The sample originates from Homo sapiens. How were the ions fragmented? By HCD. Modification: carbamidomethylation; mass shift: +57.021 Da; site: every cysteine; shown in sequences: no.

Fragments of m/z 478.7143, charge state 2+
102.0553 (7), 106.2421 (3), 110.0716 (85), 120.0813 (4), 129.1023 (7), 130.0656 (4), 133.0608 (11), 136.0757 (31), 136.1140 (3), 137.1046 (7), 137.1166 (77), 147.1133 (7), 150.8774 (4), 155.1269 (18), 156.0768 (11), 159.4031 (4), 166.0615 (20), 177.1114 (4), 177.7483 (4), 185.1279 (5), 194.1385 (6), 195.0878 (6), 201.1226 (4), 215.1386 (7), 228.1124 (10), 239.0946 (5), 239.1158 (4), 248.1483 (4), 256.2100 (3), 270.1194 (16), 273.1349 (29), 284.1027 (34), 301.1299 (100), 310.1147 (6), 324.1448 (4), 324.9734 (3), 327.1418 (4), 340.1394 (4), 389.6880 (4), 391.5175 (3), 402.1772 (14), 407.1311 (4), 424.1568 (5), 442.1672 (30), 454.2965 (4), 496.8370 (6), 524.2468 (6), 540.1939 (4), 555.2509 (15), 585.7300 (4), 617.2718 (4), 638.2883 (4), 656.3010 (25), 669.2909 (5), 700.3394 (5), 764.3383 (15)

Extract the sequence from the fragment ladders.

The precursor, m/z 478.7143 with charge state 2+, has neutral mass 955.414 Da.

y fragments, read from the C-terminus, starting with one water and one proton (19.018):
y1 133.0608: +114.0430 = N
y2 270.1194: +137.0586 = H
y3 327.1418: +57.0224 = G
y4 442.1672: +115.0254 = a mass that would fit D
y5 555.2509: +113.0837 = L/I
y6 656.3010: +101.0501 = T
Taking the last y ion from MH+ leaves 300.12 = a gap that may be H + Y, or N + W (this step gives no order)

The b ions, taken from the N-terminus, build up from a proton (1.007):
b2 301.1299: +300.1226 = a gap that may be H + Y, or N + W (this step gives no order)
b3 402.1772: +101.0473 = T

Combined: {300.1226}TL{115.0254}GHN. These steps give only the mass of each gap. Read L as L or I.

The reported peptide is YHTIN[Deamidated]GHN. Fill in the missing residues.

YH accounts for the 300.1226 gap (calc. 300.122).
N[Deamidated] accounts for the 115.0254 gap (calc. 115.027).
The whole peptide comes to 955.415 Da, against 955.414 measured.

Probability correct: 99%
Annotated peaks: 110.0716 is Imm-H; 133.0608 is y1; 136.0757 is Imm-Y; 195.0878 is int. GH; 215.1386 is int. TI; 239.1158 is int. HT; 270.1194 is y2; 273.1349 is a2; 301.1299 is b2; 310.1147 is y3-17; 327.1418 is y3; 402.1772 is b3; 424.1568 is y4-18; 442.1672 is y4; 555.2509 is y5; 638.2883 is y6-18; 656.3010 is y6